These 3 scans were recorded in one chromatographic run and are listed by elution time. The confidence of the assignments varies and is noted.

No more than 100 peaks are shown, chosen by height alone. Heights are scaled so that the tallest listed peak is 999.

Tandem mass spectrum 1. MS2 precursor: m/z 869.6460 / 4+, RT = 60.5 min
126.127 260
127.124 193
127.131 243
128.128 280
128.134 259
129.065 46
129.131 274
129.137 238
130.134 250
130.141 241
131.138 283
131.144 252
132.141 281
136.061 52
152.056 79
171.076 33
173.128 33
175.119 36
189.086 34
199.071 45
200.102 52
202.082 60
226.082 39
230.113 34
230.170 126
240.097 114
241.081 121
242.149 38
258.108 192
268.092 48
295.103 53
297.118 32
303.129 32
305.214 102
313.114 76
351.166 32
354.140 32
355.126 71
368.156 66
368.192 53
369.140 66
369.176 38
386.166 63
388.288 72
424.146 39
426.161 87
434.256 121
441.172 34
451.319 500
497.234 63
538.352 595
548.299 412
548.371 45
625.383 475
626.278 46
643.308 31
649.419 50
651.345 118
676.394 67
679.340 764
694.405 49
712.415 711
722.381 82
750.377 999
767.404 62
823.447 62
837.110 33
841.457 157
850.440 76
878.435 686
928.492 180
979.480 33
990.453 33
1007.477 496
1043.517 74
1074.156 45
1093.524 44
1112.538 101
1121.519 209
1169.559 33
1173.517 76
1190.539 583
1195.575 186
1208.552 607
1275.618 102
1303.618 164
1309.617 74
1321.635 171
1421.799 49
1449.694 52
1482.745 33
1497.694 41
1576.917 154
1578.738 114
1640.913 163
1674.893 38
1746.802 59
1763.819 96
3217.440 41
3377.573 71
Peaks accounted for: 451.319 y1 +K(+304.21) | 538.352 y2 +S | 625.383 y3 +S | 712.415 y4 +S | 841.457 y5 +E | 928.492 y6 +S | 1043.517 y7 +D | 434.256 b1 +(+304.21)-E | 548.299 b2 +N | 679.340 b3 +M | 750.377 b4 +A | 878.435 b5 +Q | 1007.477 b6 +E | 1121.519 b7 +N | 1208.552 b8 +S | 1321.635 b9 +I | 1449.694 b10 +Q | 1578.738 b11 +E | 1763.819 b13 +QG | 694.405 y4-H2O | 823.447 y5-H2O | 1112.538 y8-H3PO4 | 990.453 b6-NH3 | 1190.539 b8-H2O | 1303.618 b9-H2O | 1746.802 b13-NH3 | 651.345 a3 | 722.381 a4 | 850.440 a5 | 979.480 a6 | 1093.524 a7 | 171.076 internal-TS-H2O | 189.086 internal-TS | 200.102 internal-AQ | 202.082 internal-NS | 230.113 internal-QE-CO | 240.097 internal-QE-H2O | 242.149 internal-IQ | 258.108 internal-QE | 303.129 internal-TSN | 368.156 internal-QEQ-H2O | 386.166 internal-QEQ | 305.214 tag ion | 126.127 tag reporter | 127.124 tag reporter | 127.131 tag reporter | 128.128 tag reporter | 128.134 tag reporter | 129.131 tag reporter | 129.137 tag reporter | 130.134 tag reporter | 130.141 tag reporter | 131.138 tag reporter | 131.144 tag reporter | 132.141 tag reporter
First choice: (+304.21)-ENMAQENSIQEQGVTSNTS(+79.97)DSESSSK(+304.21) (confidence 45%); else (+304.21)-ENMAQENSIQEQGVTS(+79.97)NTSDSESSSK(+304.21) (confidence 25%); else (+304.21)-ENMAQENSIQEQGVT(+79.97)SNTSDSESSSK(+304.21) (confidence 20%); else (+304.21)-ENMAQENSIQEQGVTSNT(+79.97)SDSESSSK(+304.21) (confidence 5%)
The fragments leave the site open.
Protein: Discs large MAGUK scaffold protein 3 (Dlg3, A2BEF2)

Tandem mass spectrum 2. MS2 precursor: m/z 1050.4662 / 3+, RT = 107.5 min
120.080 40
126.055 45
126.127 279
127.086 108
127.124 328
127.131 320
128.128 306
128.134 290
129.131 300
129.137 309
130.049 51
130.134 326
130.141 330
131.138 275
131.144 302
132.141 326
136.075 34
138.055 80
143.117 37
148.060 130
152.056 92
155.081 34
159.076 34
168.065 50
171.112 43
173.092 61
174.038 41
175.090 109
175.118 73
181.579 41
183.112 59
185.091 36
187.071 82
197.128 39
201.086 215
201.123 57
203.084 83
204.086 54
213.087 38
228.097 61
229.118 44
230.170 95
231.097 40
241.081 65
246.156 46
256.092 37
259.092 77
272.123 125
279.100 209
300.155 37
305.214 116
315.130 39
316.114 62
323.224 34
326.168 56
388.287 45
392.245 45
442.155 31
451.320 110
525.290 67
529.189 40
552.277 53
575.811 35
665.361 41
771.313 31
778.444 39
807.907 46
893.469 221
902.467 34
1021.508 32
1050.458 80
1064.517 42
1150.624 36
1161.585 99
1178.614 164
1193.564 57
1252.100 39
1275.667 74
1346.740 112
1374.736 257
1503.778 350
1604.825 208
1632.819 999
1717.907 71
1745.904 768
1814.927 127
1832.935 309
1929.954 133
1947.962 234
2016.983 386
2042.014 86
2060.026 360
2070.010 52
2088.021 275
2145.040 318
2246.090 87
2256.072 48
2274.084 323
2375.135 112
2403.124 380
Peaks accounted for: 148.060 y1 +E | 279.100 y2 +M | 392.245 b1 +(+304.21)-S | 552.277 b2 +C(+57.02) | 665.361 b3 +L | 778.444 b4 +L | 893.469 b5 +D | 525.290 b6++ +R | 1178.614 b7 +E | 1275.667 b8 +P | 1374.736 b9 +V | 1503.778 b10 +E | 1632.819 b11 +E | 1745.904 b12 +L | 1832.935 b13 +S | 1947.962 b14 +D | 130.049 y1-H2O | 1161.585 b7-NH3 | 807.907 b11-H2O++ | 1814.927 b13-H2O | 1929.954 b14-H2O | 2016.983 b15-H3PO4 | 2088.021 b16-H3PO4 | 2145.040 b17-H3PO4 | 2274.084 b18-H3PO4 | 2403.124 b19-H3PO4 | 1150.624 a7 | 1346.740 a9 | 1604.825 a11 | 1717.907 a12 | 1050.458 precursor+++ | 143.117 internal-VA-CO | 159.076 internal-GE-CO | 171.112 internal-VA | 173.092 internal-AE-CO | 175.090 internal-AM-CO | 183.112 internal-LS-H2O | 187.071 internal-GE | 197.128 internal-PV | 201.086 internal-AE | 201.123 internal-LS | 203.084 internal-AM | 229.118 internal-LD | 231.097 internal-EE-CO | 241.081 internal-EE-H2O | 259.092 internal-EE | 272.123 internal-AEA | 300.155 internal-EVA | 316.114 internal-GEE | 326.168 internal-EPV | 305.214 tag ion | 126.127 tag reporter | 127.124 tag reporter | 127.131 tag reporter | 128.128 tag reporter | 128.134 tag reporter | 129.131 tag reporter | 129.137 tag reporter | 130.134 tag reporter | 130.141 tag reporter | 131.138 tag reporter | 131.144 tag reporter | 132.141 tag reporter
First choice: (+304.21)-SC(+57.02)LLDREPVEELSDS(+79.97)AGEEVAEAME (confidence 90%); else (+304.21)-SC(+57.02)LLDREPVEELS(+79.97)DSAGEEVAEAME (confidence 5%)
The fragments leave the site open.
Modifications: a TMTpro tag on the N-terminus, carbamidomethylation on C2 and phosphorylation on S15; Molecular formula: C120[13C]7H207N30[15N]2O54PS2; Protein: Ribonuclease P/MRP protein subunit POP5 (Pop5, Q9DB28)

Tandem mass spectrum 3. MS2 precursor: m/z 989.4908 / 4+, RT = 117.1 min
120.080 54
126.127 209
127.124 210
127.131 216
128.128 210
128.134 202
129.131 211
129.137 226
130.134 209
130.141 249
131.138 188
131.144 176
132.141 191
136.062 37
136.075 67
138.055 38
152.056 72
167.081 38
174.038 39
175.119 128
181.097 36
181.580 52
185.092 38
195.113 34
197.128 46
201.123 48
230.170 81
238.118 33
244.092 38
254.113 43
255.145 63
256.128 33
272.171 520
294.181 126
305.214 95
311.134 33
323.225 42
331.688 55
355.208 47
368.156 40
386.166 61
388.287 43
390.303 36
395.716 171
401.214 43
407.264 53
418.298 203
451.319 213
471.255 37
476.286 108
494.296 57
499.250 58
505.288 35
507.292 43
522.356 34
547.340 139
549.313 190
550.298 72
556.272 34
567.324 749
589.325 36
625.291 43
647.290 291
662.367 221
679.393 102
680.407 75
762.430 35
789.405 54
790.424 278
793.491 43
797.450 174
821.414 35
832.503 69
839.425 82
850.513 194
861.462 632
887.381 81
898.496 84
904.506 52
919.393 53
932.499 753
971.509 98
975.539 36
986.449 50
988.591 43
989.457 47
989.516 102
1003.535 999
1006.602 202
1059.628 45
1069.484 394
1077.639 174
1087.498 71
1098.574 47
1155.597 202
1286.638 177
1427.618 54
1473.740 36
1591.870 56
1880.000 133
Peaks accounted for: 175.119 y1 +R | 272.171 y2 +P | 567.324 y5 +PPT | 680.407 y6 +L | 793.491 y7 +L | 850.513 y8 +G | 1006.602 y10 +GV | 1077.639 y11 +A | 418.298 b1 +(+304.21)-L | 547.340 b2 +E | 662.367 b3 +D | 790.424 b4 +Q | 861.462 b5 +A | 932.499 b6 +A | 1003.535 b7 +A | 255.145 y2-NH3 | 355.208 y3-H2O | 549.313 y5-H2O | 550.298 y5-NH3 | 832.503 y8-H2O | 1059.628 y11-H2O | 1591.870 y17-H3PO4 | 390.303 a1 | 762.430 a4 | 904.506 a6 | 975.539 a7 | 167.081 internal-PS-H2O | 185.092 internal-PS | 195.113 internal-PP | 201.123 internal-SL | 238.118 internal-APS-H2O | 244.092 internal-DQ | 256.128 internal-APS | 386.166 internal-DQAA | 499.250 internal-PSSGGL | 305.214 tag ion | 126.127 tag reporter | 127.124 tag reporter | 127.131 tag reporter | 128.128 tag reporter | 128.134 tag reporter | 129.131 tag reporter | 129.137 tag reporter | 130.134 tag reporter | 130.141 tag reporter | 131.138 tag reporter | 131.144 tag reporter | 132.141 tag reporter
First choice: (+304.21)-LEDQAAAPSSGGLGSLT(+79.97)PSAAGS(+79.97)TSSLAGVGLLPPTPR (confidence 10%); else (+304.21)-LEDQAAAPS(+79.97)SGGLGSLTPSAAGS(+79.97)TSSLAGVGLLPPTPR (confidence 10%); else (+304.21)-LEDQAAAPSS(+79.97)GGLGSLTPSAAGS(+79.97)TSSLAGVGLLPPTPR (confidence 5%); else (+304.21)-LEDQAAAPS(+79.97)SGGLGSLT(+79.97)PSAAGSTSSLAGVGLLPPTPR (confidence 5%)
The fragments leave the site open.

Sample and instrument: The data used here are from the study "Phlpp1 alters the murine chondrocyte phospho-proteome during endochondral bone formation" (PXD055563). This sample is of Mus musculus origin. The digestion used trypsin. Which instrument? Orbitrap Fusion Lumos.